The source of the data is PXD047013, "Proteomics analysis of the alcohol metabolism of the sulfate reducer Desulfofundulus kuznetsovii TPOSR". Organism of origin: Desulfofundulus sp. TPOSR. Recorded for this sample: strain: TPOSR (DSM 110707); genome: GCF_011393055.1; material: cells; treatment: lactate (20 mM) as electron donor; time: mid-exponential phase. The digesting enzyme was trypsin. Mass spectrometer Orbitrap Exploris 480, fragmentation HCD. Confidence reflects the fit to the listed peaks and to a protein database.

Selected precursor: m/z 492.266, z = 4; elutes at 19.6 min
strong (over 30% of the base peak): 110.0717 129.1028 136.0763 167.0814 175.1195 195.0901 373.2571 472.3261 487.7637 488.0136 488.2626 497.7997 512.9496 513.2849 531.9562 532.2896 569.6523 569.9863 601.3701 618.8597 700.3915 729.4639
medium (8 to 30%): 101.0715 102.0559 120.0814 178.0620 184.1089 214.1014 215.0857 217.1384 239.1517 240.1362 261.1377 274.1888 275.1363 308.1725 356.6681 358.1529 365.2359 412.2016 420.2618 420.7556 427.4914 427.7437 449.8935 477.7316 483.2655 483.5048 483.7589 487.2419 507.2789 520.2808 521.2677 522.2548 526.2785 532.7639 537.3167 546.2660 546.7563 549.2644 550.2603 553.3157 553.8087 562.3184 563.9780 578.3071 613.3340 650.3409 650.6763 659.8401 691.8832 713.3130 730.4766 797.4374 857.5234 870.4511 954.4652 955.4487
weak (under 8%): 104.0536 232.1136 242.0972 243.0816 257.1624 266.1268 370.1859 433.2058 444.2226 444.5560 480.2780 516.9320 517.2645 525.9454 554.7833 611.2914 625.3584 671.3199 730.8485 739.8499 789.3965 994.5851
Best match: QMLGHYLEHQKEVVVR
Estimated confidence: almost certain
Modifications: none
Formula: C87H140N26O24S
Intensity explained: 72%
From protein: DNA gyrase subunit A (gyrA, A0A1M6D0Y0)
Residues the ladder does not order: none
Fragment assignments:
| m/z | ion |
|---|---|
| 101.07 | a1 |
| 102.06 | imm. E |
| 104.05 | imm. M |
| 110.07 | imm. H |
| 136.08 | imm. Y |
| 175.12 | y1 |
| 195.09 | int. GH |
| 232.11 | a2 |
| 242.10 | b2-H2O |
| 243.08 | b2-NH3 |
| 257.16 | y2-NH3 |
| 266.13 | int. HQ |
| 274.19 | y2 |
| 275.14 | b5-H2O^2+ |
| 308.17 | int. LGH |
| 356.67 | b6-H2O^2+ |
| 358.15 | int. GHY |
| 365.24 | y6^2+ |
| 373.26 | y3 |
| 412.20 | b4-H2O |
| 420.26 | y7-H2O^2+ |
| 420.76 | y7-NH3^2+ |
| 427.49 | y14^4+ |
| 427.74 | y14^4+ iso1 |
| 472.33 | y4 |
| 477.73 | b8-H2O^2+ |
| 487.76 | precursor-H2O^4+ |
| 488.01 | precursor-NH3^4+ |
| 488.26 | precursor-NH3^4+ iso1 |
| 497.80 | y8^2+ |
| 512.95 | y12^3+ |
| 513.28 | y12^3+ iso1 |
| 531.96 | y13^3+ |
| 532.29 | y13^3+ iso1 |
| 546.27 | b9-H2O^2+ |
| 546.76 | b9-NH3^2+ |
| 549.26 | b5-H2O |
| 553.32 | y9-H2O^2+ |
| 553.81 | y9-NH3^2+ |
| 562.32 | y9^2+ |
| 569.65 | y14^3+ |
| 569.99 | y14^3+ iso1 |
| 601.37 | y5 |
| 613.33 | y15^3+ |
| 618.86 | y10^2+ |
| 691.88 | y11-NH3^2+ |
| 700.39 | y11^2+ |
| 713.31 | b6-NH3 |
| 729.46 | y6 |
| 797.44 | y13^2+ |
| 857.52 | y7 |
| 994.59 | y8 |